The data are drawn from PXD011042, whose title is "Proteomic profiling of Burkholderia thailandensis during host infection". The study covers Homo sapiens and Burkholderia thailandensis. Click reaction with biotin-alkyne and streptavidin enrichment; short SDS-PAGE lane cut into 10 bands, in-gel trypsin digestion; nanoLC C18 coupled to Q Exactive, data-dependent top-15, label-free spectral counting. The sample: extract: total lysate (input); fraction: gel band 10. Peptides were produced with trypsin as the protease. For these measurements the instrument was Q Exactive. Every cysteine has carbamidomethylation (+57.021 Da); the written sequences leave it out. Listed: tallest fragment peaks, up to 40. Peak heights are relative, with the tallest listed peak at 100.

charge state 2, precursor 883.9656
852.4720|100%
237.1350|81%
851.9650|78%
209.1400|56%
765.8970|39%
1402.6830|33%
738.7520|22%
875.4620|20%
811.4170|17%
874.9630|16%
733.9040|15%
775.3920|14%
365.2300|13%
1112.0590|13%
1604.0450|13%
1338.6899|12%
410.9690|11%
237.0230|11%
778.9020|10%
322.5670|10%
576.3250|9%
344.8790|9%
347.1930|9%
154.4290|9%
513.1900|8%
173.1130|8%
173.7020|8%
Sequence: HVKPNPM(ox)KGTTGGVEAK
Confidence in the match: 0.90
Modified residues: oxidation on M7; Molecular formula: C75H127N23O24S; Explained intensity: 75%; Organism: Burkholderia thailandensis; Precursor neutral mass: 1765.917 Da; Order taken from the database: H1-V2, P4-N5, P6-V14, A16-K17
Fragment ions: 852.4720 -> parent-CH4SO++ iso1 | 237.1350 -> b_2 | 851.9650 -> parent-CH4SO++ | 209.1400 -> a_2 | 765.8970 -> y_15++ | 1402.6830 -> y_14 | 875.4620 -> parent-H2O++ iso1 | 874.9630 -> parent-H2O++ | 733.9040 -> y_15-CH4SO++ | 775.3920 -> b_15++ | 365.2300 -> b_3 | 576.3250 -> b_5 | 347.1930 -> y_3